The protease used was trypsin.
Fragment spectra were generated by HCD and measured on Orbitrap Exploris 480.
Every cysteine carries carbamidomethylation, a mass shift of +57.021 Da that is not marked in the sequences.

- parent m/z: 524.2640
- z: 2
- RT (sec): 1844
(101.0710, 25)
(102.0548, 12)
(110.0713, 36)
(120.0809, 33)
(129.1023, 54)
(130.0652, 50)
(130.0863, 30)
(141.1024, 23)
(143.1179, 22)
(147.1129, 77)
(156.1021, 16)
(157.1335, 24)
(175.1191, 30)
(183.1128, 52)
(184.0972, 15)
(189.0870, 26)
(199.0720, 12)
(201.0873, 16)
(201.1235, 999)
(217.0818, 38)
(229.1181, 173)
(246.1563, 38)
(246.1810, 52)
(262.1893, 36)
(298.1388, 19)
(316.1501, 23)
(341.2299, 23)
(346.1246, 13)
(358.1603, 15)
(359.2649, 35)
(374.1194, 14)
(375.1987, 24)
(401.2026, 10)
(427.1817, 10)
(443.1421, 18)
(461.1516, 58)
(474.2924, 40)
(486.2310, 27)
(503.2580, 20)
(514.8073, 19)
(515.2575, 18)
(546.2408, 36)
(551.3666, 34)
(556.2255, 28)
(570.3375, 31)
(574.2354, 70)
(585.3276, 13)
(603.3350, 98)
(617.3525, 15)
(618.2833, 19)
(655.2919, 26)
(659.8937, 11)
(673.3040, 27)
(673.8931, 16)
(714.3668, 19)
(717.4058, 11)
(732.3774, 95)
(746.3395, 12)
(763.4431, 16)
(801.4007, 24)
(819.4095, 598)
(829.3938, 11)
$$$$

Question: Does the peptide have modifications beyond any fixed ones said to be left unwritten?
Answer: No, none to report.

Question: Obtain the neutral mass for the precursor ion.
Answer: Evaluating 2 × (m/z − 1.00728) gives 1046.513 Da.

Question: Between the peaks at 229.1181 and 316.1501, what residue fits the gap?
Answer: For a gap of 87.0320, the match is serine (S), with residue mass 87.0320.

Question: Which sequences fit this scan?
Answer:
1. DLSEEDLVK (confidence 0.99)

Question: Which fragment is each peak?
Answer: 147.1129 is y1 | 246.1810 is y2 | 359.2649 is y3 | 474.2924 is y4 | 603.3350 is y5 | 732.3774 is y6 | 819.4095 is y7 | 229.1181 is b2 | 316.1501 is b3 | 574.2354 is b5 | 129.1023 is y1-H2O | 130.0863 is y1-NH3 | 585.3276 is y5-H2O | 714.3668 is y6-H2O | 801.4007 is y7-H2O | 401.2026 is y7-H2O^2 | 298.1388 is b3-H2O | 427.1817 is b4-H2O | 556.2255 is b5-H2O | 201.1235 is a2 | 546.2408 is a5 | 515.2575 is parent-H2O^2 | 189.0870 is SE-CO internal | 199.0720 is SE-H2O internal | 217.0818 is SE internal | 346.1246 is SEE internal | 358.1603 is EDL internal | 374.1194 is EED internal | 461.1516 is SEED internal | 102.0548 is immonium E
Probable co-eluting peptide: ALRPLPDKFHGLQDQEAR, charge 4, m/z 523.53; its peaks: 175.1191 is y1 | 246.1563 is y2 | 341.2299 is b3 | 375.1987 is y3 | 503.2580 is y4 | 551.3666 is b5 | 618.2833 is y5 | 746.3395 is y6 | 763.4431 is b7